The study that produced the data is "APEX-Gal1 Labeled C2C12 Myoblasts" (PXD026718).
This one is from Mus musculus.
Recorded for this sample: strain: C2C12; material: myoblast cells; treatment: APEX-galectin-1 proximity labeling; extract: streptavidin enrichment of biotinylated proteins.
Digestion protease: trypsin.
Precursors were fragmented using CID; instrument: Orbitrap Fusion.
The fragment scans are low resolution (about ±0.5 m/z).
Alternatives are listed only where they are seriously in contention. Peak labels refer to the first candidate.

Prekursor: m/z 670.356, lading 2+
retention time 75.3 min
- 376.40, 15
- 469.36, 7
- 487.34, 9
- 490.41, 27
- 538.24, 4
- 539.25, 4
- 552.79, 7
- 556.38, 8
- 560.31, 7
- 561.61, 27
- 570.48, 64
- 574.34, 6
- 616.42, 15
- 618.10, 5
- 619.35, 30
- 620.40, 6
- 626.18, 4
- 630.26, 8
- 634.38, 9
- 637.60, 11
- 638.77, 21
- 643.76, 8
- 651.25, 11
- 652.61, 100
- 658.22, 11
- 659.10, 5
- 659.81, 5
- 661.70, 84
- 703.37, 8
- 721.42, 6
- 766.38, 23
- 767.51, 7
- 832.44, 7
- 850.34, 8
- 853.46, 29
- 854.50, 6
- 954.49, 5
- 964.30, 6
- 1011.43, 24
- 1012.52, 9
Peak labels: 376.40 y1 | 487.34 b5 | 490.41 y2 | 556.38 b6-H2O | 570.48 y8²⁺ | 574.34 b6 | 619.35 y3 | 620.40 y3 iso1 | 661.70 parent-H2O²⁺ | 703.37 b7-H2O | 721.42 b7 | 766.38 y4 | 767.51 y4 iso1 | 832.44 b8-H2O | 850.34 b8 | 853.46 y5 | 854.50 y5 iso1 | 954.49 y6 | 964.30 b9 | 1011.43 y7 | 1012.52 y7 iso1
Sequence: SLQGTSFENK[TMT6plex] - almost certain
Mods: a TMT 6/10/11-plex tag on K10
Formula: C55[13C]4H95N14[15N]O20
Matched intensity: 59%
Cleavages seen: 8 of 9